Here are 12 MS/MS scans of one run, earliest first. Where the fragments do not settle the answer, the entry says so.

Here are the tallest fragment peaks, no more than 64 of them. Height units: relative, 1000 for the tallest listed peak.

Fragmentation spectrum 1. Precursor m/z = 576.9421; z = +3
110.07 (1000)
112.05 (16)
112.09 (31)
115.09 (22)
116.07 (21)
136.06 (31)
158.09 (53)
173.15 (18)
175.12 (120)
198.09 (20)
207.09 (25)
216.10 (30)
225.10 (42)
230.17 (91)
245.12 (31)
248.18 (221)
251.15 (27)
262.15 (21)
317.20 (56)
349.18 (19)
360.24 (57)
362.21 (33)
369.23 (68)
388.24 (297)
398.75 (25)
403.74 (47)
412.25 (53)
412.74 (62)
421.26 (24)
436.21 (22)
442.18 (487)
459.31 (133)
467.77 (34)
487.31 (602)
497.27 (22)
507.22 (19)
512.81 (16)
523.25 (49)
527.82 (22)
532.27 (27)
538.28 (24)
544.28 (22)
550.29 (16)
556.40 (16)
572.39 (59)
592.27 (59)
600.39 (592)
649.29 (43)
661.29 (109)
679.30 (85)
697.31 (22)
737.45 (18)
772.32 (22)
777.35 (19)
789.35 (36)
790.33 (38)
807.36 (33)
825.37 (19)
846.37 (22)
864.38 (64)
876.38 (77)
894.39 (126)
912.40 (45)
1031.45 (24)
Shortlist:
- [TMT6plex]-SAVLHS[Phospho]QSSSSSSR: fairly confident
Modifications: a TMT 6/10/11-plex tag on the N-terminus and phosphorylation on S6; Theoretical neutral mass: 1727.8042 Da; Precursor error: +0.1 ppm; From protein: Chromodomain-helicase-DNA-binding protein 1-like (CHD1L, Q86WJ1); Protein positions: 880-893; Organism: Homo sapiens
Assigned peaks: y1 (175.12), y2 (262.15), y3 (349.18), y4 (436.21), y5 (523.25), y7 (697.31), y8 (825.37), b1 (317.20), b2 (388.24), b3 (487.31), b4 (600.39), b5 (737.45), b5^2 (369.23), y1-NH3 (158.09), y2-NH3 (245.12), y6-H2O (592.27), y7-H2O (679.30), y8-H2O (807.36), y9-H3PO4 (894.39), y10-H3PO4 (1031.45), b6-H3PO4^2 (403.74), b7-H3PO4^2 (467.77), a2 (360.24), a3 (459.31), a4 (572.39), precursor-H3PO4^3 (544.28), QS-H2O internal (198.09), QS internal (216.10), LH internal (251.15), AVLH internal (421.26), immonium H (110.07), immonium R-NH3 (112.09), intact tag (230.17)

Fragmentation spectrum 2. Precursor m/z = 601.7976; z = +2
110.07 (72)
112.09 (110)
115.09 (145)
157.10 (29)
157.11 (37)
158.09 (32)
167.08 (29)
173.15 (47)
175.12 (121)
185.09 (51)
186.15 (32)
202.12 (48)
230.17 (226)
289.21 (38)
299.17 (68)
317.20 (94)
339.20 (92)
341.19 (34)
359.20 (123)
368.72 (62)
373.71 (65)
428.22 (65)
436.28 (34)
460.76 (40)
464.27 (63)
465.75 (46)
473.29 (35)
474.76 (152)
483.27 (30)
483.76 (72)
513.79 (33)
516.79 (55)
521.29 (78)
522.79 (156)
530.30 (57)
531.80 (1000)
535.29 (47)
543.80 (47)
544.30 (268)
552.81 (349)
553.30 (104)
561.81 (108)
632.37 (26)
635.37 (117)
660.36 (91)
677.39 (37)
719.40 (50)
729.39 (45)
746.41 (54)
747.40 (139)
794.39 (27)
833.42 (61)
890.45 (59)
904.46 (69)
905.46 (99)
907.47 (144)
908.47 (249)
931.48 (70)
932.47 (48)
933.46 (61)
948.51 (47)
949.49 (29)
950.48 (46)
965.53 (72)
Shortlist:
- [TMT6plex]-SFGRS[Phospho]PSR: confident
Modifications: a TMT 6/10/11-plex tag on the N-terminus and phosphorylation on S5; Theoretical neutral mass: 1201.5808 Da; Precursor error: -0.1 ppm; From protein: Zinc finger C3H1 domain-containing protein (ZFC3H1, O60293); Protein positions: 202-209; Organism: Homo sapiens
Assigned peaks: y1 (175.12), y3 (359.20), b1 (317.20), b2 (464.27), b3 (521.29), b4 (677.39), b4^2 (339.20), y1-H2O (157.11), y1-NH3 (158.09), y3-H2O (341.19), y4-H3PO4 (428.22), b4-NH3 (660.36), b5-H3PO4^2 (373.71), b7-H3PO4^2 (465.75), a1 (289.21), a2 (436.28), precursor-H3PO4^2 (552.81), immonium R-NH3 (112.09), intact tag (230.17)

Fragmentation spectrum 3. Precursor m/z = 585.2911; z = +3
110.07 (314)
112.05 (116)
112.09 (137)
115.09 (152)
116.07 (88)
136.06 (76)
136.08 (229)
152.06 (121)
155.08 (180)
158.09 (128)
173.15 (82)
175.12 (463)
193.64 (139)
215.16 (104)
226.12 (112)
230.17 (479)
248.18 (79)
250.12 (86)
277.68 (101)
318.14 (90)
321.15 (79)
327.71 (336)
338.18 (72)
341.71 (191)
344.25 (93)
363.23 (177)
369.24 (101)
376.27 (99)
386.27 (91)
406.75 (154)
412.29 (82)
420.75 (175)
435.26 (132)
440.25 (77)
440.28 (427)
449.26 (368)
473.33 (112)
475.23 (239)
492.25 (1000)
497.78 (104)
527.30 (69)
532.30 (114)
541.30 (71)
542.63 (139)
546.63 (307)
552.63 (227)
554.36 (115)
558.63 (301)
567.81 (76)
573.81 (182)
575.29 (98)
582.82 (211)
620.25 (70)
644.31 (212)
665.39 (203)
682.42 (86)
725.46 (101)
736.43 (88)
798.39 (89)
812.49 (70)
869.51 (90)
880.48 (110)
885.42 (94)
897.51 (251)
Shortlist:
- [TMT6plex]-RAPQASGPST[Phospho]PGYR: fairly confident
- [TMT6plex]-RAPQASGPS[Phospho]TPGYR: doubtful
Modifications: a TMT 6/10/11-plex tag on the N-terminus and phosphorylation on T10; Theoretical neutral mass: 1752.8511 Da; Precursor error: +0.2 ppm; From protein: Zinc finger protein ZXDC (ZXDC, Q2QGD7); Protein positions: 163-176; Organism: Homo sapiens
Assigned peaks (best match): y1 (175.12), y2 (338.18), y4 (492.25), b1 (386.27), b1^2 (193.64), b3 (554.36), b3^2 (277.68), b4 (682.42), b4^2 (341.71), b6^2 (420.75), b7 (897.51), b7^2 (449.26), b8^2 (497.78), b9^2 (541.30), y1-NH3 (158.09), y2-NH3 (321.15), y4-NH3 (475.23), y5-H3PO4 (575.29), b2-NH3 (440.28), b4-NH3 (665.39), b5-NH3 (736.43), b7-NH3 (880.48), b7-H2O^2 (440.25), b9-H2O^2 (532.30), b10-H3PO4^2 (582.82), a7 (869.51), precursor-H3PO4^3 (552.63), GP internal (155.08), PQ internal (226.12), PGY internal (318.14), immonium R-NH3 (112.09), immonium Y (136.08), intact tag (230.17)

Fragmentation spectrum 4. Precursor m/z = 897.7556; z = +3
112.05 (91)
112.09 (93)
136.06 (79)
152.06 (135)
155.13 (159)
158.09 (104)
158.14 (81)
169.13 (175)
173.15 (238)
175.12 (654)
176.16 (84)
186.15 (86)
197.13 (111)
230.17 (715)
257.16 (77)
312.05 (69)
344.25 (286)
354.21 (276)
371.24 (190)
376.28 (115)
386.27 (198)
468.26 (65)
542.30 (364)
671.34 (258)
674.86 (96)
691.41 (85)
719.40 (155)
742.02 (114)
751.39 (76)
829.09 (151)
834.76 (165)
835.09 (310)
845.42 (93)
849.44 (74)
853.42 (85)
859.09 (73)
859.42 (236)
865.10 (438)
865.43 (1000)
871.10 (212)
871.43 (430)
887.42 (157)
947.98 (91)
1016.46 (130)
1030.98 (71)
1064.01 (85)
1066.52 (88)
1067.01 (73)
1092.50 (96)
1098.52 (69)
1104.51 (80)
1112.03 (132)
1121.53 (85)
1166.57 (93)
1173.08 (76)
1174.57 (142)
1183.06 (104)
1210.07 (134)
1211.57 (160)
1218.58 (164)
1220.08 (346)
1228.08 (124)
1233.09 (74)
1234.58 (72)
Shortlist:
- [TMT6plex]-RGFEGS[Phospho]C[Carbamidomethyl]SQK[TMT6plex]ESEEGNPVR: tentative
- [TMT6plex]-RGFEGSC[Carbamidomethyl]S[Phospho]QK[TMT6plex]ESEEGNPVR: tentative
From protein: 17S U2 SnRNP complex component HTATSF1 (HTATSF1, O43719); Protein positions: 474-492; Organism: Homo sapiens
Assigned peaks (best match): y1 (175.12), y3 (371.24), y5 (542.30), y6 (671.34), y8 (887.42), y9 (1016.46), y11^2 (751.39), b1 (386.27), b4 (719.40), y1-NH3 (158.09), y2-NH3 (257.16), y3-NH3 (354.21), y4-NH3 (468.26), y18-H3PO4^2 (1104.51), b8-H3PO4 (1092.50), b16-H3PO4^2 (1112.03), a4 (691.41), precursor-H3PO4^3 (865.10), immonium R-NH3 (112.09), intact tag (230.17), precursor-H3PO4^3 M+1 (865.43)

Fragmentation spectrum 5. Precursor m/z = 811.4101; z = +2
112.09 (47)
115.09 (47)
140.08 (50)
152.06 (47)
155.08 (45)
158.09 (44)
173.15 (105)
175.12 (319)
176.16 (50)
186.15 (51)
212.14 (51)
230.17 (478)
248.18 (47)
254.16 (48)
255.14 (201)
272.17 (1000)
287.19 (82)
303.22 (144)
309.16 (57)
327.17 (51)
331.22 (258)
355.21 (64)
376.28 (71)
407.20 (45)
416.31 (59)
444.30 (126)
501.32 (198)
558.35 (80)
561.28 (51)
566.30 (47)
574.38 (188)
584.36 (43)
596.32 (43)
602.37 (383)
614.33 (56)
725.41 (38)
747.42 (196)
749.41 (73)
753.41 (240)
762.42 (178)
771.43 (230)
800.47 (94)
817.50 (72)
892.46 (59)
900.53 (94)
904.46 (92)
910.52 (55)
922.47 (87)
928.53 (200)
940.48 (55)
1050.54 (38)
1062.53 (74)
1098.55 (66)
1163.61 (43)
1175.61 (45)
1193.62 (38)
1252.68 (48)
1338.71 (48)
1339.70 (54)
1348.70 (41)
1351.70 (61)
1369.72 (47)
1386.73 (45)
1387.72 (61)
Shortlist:
- [TMT6plex]-TLGTPTQPGST[Phospho]PR: confident
Modifications: a TMT 6/10/11-plex tag on the N-terminus and phosphorylation on T11; Theoretical neutral mass: 1620.8075 Da; Precursor error: -1.2 ppm; From protein: Nucleoporin NUP35 (NUP35, Q8NFH5); Protein positions: 270-282; Organism: Homo sapiens
Assigned peaks: y1 (175.12), y2 (272.17), b1 (331.22), b2 (444.30), b3 (501.32), b4 (602.37), b6 (800.47), b7 (928.53), y1-NH3 (158.09), y2-H2O (254.16), y2-NH3 (255.14), y3-H3PO4 (355.21), y6-H3PO4 (596.32), y9-H3PO4 (922.47), y12-H3PO4 (1193.62), b4-H2O (584.36), b7-H2O (910.52), b11-H3PO4 (1252.68), a1 (303.22), a2 (416.31), a4 (574.38), a7 (900.53), precursor-H3PO4^2 (762.42), PG internal (155.08), PTQ-H2O internal (309.16), PTQ internal (327.17), immonium R-NH3 (112.09), intact tag (230.17)

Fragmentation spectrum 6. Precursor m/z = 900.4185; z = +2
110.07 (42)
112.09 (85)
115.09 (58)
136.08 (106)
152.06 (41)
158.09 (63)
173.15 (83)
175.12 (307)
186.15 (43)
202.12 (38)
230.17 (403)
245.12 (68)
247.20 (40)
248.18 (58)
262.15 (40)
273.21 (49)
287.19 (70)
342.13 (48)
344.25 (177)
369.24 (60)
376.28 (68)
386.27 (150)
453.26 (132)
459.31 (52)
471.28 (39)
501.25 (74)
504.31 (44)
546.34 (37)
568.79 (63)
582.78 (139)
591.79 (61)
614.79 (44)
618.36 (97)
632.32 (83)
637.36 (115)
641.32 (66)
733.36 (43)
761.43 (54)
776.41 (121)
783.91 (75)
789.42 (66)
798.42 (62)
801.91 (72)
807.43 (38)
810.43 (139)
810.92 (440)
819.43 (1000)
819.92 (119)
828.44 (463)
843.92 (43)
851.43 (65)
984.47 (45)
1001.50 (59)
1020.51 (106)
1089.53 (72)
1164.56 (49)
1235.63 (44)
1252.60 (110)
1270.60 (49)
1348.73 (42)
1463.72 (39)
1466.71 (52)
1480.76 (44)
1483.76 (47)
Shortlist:
- [TMT6plex]-RYS[Phospho]GNM[Oxidation]EYVISR: confident
Modifications: a TMT 6/10/11-plex tag on the N-terminus, phosphorylation on S3 and oxidation on M6; Theoretical neutral mass: 1798.8276 Da; Precursor error: -2.9 ppm; From protein: Serine/threonine-protein kinase LATS1 (LATS1, O95835); Protein positions: 276-287; Organism: Homo sapiens
Assigned peaks: y1 (175.12), y2 (262.15), y5 (637.36), b1 (386.27), y1-NH3 (158.09), y2-NH3 (245.12), y9-CH4SO (1020.51), b3-H3PO4 (618.36), b5-H3PO4 (789.42), b8-H3PO4^2 (614.79), precursor-H3PO4^2 (851.43), immonium R-NH3 (112.09), immonium Y (136.08), intact tag (230.17)

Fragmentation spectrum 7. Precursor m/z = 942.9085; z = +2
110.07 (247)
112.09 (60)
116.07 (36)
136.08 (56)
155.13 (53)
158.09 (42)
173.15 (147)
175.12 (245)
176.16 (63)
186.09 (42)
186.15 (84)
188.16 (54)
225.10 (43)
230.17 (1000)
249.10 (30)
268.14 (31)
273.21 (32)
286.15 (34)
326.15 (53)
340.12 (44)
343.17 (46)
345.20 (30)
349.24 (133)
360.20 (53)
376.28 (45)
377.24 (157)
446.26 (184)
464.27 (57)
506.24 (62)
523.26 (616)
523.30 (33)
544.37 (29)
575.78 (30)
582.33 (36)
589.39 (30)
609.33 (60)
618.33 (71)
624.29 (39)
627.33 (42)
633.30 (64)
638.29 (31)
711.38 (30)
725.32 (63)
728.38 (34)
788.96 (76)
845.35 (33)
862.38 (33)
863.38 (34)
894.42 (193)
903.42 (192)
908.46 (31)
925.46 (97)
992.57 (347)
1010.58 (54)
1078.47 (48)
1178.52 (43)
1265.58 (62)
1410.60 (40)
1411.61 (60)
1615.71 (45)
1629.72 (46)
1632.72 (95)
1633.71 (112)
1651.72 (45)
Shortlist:
- [TMT6plex]-FSYTS[Phospho]QHSDYGQR: fairly confident
Modifications: a TMT 6/10/11-plex tag on the N-terminus and phosphorylation on S5; Theoretical neutral mass: 1883.8042 Da; Precursor error: -1.0 ppm; From protein: Kin of IRRE-like protein 1 (KIRREL1, Q96J84); Protein positions: 736-748; Organism: Homo sapiens
Assigned peaks: y1 (175.12), y3 (360.20), y4 (523.26), y5 (638.29), y6 (725.32), y7 (862.38), b1 (377.24), b2 (464.27), b3 (627.33), b4 (728.38), y1-NH3 (158.09), y2-NH3 (286.15), y3-NH3 (343.17), y4-NH3 (506.24), y7-NH3 (845.35), y12-H3PO4 (1410.60), b2-H2O (446.26), b3-H2O (609.33), b6-H3PO4 (925.46), a1 (349.24), HSD internal (340.12), immonium H (110.07), immonium R-NH3 (112.09), immonium Y (136.08), intact tag (230.17), y7 M+1 (863.38), y12-H3PO4 M+1 (1411.61)

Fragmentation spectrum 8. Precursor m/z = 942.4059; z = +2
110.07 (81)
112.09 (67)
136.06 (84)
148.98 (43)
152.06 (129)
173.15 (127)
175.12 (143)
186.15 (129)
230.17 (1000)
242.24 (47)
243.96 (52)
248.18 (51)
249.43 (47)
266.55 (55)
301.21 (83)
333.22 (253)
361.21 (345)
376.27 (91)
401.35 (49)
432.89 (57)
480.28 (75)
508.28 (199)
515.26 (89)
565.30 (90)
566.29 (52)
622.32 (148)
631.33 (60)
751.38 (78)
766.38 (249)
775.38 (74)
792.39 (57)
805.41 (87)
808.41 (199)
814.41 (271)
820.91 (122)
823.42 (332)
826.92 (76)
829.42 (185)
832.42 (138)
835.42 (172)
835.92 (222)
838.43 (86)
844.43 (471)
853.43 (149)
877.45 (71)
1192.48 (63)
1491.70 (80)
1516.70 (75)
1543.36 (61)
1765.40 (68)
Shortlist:
- [TMT6plex]-MFGGPGTAS[Phospho]RPSSS[Phospho]R: tentative
- [TMT6plex]-MFGGPGTAS[Phospho]RPS[Phospho]SSR: doubtful
- [TMT6plex]-MFGGPGTAS[Phospho]RPSS[Phospho]SR: doubtful
From protein: Vimentin (VIM, P08670); Protein positions: 14-28; Organism: Homo sapiens
Assigned peaks (best match): y1 (175.12), b1 (361.21), b2 (508.28), b3 (565.30), b4 (622.32), b7 (877.45), y5-H3PO4 (515.26), a1 (333.22), a2 (480.28), immonium R-NH3 (112.09), intact tag (230.17)

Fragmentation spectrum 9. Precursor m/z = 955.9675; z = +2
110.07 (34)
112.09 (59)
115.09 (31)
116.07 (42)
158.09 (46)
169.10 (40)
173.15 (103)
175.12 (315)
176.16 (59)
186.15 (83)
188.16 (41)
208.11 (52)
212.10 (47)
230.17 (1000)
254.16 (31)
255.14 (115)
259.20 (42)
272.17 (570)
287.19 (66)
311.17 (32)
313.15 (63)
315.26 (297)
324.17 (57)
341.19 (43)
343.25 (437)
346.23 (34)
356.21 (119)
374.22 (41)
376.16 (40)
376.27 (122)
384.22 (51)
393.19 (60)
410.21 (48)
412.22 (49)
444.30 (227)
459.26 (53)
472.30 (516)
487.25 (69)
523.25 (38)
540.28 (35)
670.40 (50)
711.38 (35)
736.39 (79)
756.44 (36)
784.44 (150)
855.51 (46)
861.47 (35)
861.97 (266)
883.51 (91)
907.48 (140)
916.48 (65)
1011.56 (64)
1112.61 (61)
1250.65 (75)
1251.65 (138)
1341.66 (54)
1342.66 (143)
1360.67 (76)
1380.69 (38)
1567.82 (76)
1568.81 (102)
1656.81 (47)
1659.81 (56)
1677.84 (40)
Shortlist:
- [TMT6plex]-LEPTNVQTVTC[Carbamidomethyl]S[Phospho]PR: confident
Modifications: a TMT 6/10/11-plex tag on the N-terminus, carbamidomethylation on C11 and phosphorylation on S12; Theoretical neutral mass: 1909.9172 Da; Precursor error: +1.7 ppm; From protein: Cell division control protein 6 homolog (CDC6, Q99741); Protein positions: 34-47; Organism: Homo sapiens
Assigned peaks: y1 (175.12), y2 (272.17), b1 (343.25), b2 (472.30), b4 (670.40), b5 (784.44), b6 (883.51), b7 (1011.56), b8 (1112.61), y1-NH3 (158.09), y2-H2O (254.16), y2-NH3 (255.14), y3-H3PO4 (341.19), y12-H3PO4 (1341.66), a1 (315.26), a2 (444.30), a5 (756.44), a6 (855.51), PTN internal (313.15), PTNV internal (412.22), PTNVQ internal (540.28), immonium R-NH3 (112.09), intact tag (230.17)

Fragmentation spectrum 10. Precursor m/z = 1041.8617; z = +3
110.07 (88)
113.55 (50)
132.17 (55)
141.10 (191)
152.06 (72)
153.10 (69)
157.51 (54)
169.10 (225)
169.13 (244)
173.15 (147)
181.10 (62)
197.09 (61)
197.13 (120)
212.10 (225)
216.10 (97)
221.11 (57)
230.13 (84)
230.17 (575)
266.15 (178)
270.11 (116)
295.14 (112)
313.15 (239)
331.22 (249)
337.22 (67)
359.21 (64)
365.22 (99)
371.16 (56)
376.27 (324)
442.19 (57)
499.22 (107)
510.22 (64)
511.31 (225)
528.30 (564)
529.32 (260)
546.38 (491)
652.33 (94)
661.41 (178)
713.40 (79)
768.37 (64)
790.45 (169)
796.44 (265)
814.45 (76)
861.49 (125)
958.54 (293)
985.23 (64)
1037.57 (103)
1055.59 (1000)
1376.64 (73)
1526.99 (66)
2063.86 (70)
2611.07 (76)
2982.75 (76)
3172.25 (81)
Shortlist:
- [TMT6plex]-TPTPSTPGDT[Phospho]QPNTPAPVPPAEDGIK[TMT6plex]: tentative
- [TMT6plex]-TPTPSTPGDTQPNT[Phospho]PAPVPPAEDGIK[TMT6plex]: doubtful
- [TMT6plex]-TPTPST[Phospho]PGDTQPNTPAPVPPAEDGIK[TMT6plex]: doubtful
From protein: Chromodomain-helicase-DNA-binding protein 4 (CHD4, Q14839); Protein positions: 1540-1565; Organism: Homo sapiens
Assigned peaks (best match): y1 (376.27), y3 (546.38), y4 (661.41), y5 (790.45), y6 (861.49), y7 (958.54), y8 (1055.59), y8^2 (528.30), b1 (331.22), b3 (529.32), b5 (713.40), b6 (814.45), y8-H2O (1037.57), b3-H2O (511.31), b6-H2O (796.44), PA-CO internal (141.10), PA internal (169.10), PV-CO internal (169.13), PV internal (197.13), PN internal (212.10), NT internal (216.10), PAP internal (266.15), PGD internal (270.11), PNT-H2O internal (295.14), PNT internal (313.15), PAPV internal (365.22), TPGD internal (371.16), PPAED internal (510.22), intact tag (230.17)

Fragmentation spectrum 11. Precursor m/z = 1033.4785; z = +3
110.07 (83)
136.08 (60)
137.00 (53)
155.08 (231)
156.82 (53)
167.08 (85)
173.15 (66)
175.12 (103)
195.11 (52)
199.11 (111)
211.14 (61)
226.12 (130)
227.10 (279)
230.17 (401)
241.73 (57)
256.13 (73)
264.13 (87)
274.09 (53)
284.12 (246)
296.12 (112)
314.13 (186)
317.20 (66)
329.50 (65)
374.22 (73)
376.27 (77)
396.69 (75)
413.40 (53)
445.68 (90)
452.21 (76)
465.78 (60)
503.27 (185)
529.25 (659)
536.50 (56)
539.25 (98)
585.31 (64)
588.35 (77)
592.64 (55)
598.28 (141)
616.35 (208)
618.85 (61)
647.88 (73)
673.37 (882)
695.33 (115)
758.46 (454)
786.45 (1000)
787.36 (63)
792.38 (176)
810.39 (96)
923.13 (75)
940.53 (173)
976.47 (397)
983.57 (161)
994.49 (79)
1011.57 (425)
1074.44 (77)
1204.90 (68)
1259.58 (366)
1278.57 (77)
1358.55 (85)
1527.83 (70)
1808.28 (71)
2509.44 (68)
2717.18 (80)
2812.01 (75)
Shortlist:
- [TMT6plex]-SGELGLPGAPESSTASAPGEPSPPS[Phospho]PPC[Carbamidomethyl]R: confident
Modifications: a TMT 6/10/11-plex tag on the N-terminus, phosphorylation on S25 and carbamidomethylation on C28; Theoretical neutral mass: 3097.4267 Da; Precursor error: -4.2 ppm; From protein: DDB1- and CUL4-associated factor 10 (DCAF10, Q5QP82); Protein positions: 68-96; Organism: Homo sapiens
Assigned peaks: y1 (175.12), y4 (529.25), y7^2 (445.68), y9 (1074.44), b1 (317.20), b2 (374.22), b3 (503.27), b4 (616.35), b5 (673.37), b6 (786.45), b8 (940.53), b9 (1011.57), y5-H3PO4 (598.28), y6-H3PO4 (695.33), y7-H3PO4 (792.38), y7-H3PO4^2 (396.69), y9-H3PO4 (976.47), y12-H3PO4 (1259.58), a4 (588.35), a6 (758.46), a9 (983.57), PG internal (155.08), PP internal (195.11), PE-CO internal (199.11), LP internal (211.14), PGA internal (226.12), PE internal (227.10), SAP internal (256.13), PGE internal (284.12), PES-H2O internal (296.12), PES internal (314.13), PGAPE internal (452.21), PGAPES internal (539.25), intact tag (230.17)

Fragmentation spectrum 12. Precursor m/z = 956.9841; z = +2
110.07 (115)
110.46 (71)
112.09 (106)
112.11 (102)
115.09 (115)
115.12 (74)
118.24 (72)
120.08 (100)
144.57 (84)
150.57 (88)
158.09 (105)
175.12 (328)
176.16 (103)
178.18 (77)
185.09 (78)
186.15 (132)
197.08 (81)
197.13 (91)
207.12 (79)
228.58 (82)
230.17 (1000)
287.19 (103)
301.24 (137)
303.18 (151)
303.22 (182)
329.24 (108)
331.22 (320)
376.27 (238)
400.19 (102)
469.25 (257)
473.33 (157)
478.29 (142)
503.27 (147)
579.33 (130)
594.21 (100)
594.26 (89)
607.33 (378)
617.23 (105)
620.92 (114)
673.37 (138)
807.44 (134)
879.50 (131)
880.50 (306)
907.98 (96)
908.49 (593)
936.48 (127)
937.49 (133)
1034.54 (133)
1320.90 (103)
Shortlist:
- [TMT6plex]-TFEISEPVITPS[Phospho]QR: leaning
- [TMT6plex]-TFEISEPVIT[Phospho]PSQR: doubtful
From protein: Non-structural maintenance of chromosomes element 4 homolog A (NSMCE4A, Q9NXX6); Protein positions: 366-379; Organism: Homo sapiens
Assigned peaks (best match): y1 (175.12), y2 (303.18), b1 (331.22), b2 (478.29), b3 (607.33), b5 (807.44), b6 (936.48), y1-NH3 (158.09), y4-H3PO4 (469.25), y8-H3PO4 (879.50), a1 (303.22), a3 (579.33), a6 (908.49), immonium R-NH3 (112.09), immonium F (120.08), intact tag (230.17), b6 M+1 (937.49)

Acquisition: The sample derives from Homo sapiens. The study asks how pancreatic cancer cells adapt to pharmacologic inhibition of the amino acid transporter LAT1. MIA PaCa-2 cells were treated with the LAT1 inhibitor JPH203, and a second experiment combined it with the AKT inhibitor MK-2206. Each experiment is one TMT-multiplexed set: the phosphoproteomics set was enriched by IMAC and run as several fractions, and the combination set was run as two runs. Proteins were digested with trypsin. Acquired on Q Exactive.